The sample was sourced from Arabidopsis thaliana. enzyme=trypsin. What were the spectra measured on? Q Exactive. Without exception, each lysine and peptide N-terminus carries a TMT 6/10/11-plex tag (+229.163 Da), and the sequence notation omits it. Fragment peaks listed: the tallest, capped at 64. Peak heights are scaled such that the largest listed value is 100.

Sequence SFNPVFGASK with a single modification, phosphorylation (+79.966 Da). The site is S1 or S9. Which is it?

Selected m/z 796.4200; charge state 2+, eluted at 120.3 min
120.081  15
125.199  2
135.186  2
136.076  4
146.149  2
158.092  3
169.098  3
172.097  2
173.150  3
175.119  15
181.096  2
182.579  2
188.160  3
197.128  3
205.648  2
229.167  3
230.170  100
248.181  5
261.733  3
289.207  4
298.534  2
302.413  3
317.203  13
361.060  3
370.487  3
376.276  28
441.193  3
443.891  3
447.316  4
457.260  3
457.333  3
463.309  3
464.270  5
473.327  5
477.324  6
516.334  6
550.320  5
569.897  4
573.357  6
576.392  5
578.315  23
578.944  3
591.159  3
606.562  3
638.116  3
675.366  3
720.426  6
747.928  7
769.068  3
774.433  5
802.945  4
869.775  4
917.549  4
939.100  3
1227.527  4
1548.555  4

site: S9 | peptide: SFNPVFGAS[Phospho]K. The ions b1 at 317.203, b2 at 464.270 and b3 at 578.315 fit S9 and not S1.

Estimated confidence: very strong
Assignments:
ion	m/z
cleaved tag	230.170
y1	376.276
b3	578.315
immonium F	120.081
b1	317.203
y4-H3PO4	573.357
y5-H3PO4	720.426
y3-H3PO4	516.334
b2	464.270
b5	774.433
a3	550.320
a1	289.207
b4	675.366